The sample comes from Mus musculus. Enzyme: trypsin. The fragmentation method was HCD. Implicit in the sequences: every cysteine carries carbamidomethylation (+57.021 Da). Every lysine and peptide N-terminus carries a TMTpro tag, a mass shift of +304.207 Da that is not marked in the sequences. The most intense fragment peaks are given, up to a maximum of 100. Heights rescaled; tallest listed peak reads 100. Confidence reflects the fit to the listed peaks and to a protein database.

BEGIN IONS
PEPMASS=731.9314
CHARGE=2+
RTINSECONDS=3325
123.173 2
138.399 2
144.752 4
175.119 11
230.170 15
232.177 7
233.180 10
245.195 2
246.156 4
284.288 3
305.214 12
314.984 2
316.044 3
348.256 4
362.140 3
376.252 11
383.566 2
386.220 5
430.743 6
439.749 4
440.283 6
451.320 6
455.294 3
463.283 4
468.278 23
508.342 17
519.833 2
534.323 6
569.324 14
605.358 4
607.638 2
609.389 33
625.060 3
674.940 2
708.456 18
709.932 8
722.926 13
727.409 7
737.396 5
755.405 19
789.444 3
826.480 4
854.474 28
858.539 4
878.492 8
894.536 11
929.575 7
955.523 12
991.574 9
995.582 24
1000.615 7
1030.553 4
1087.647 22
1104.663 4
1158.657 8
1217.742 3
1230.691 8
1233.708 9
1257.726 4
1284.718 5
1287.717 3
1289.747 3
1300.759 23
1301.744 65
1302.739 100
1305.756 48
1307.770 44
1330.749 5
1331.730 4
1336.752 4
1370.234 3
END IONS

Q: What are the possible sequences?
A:
1. YTWVTGK | almost certain, 99%

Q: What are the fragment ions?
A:
609.39: y(3)+
854.47: b(4)+
995.58: y(6)+
468.28: b(1)+
755.41: b(3)+
708.46: y(4)+
508.34: y(2)+
569.32: b(2)+
722.93: precursor-H2O++
305.21: whole tag
955.52: b(5)+
894.54: y(5)+
727.41: a(3)+
440.28: a(1)+
451.32: y(1)+
737.40: b(3)-H2O+
826.48: a(4)+

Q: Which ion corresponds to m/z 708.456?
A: The signal at m/z 708.456 is annotated y(4)+: the last 4 residues (VTGK), charge 1+.

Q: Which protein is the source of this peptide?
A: Suppressor of tumorigenicity 7 protein-like (St7l, Q8K4P7), residues 174 to 180.

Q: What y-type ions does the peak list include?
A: y1, y2, y3, y4, y5 and y6.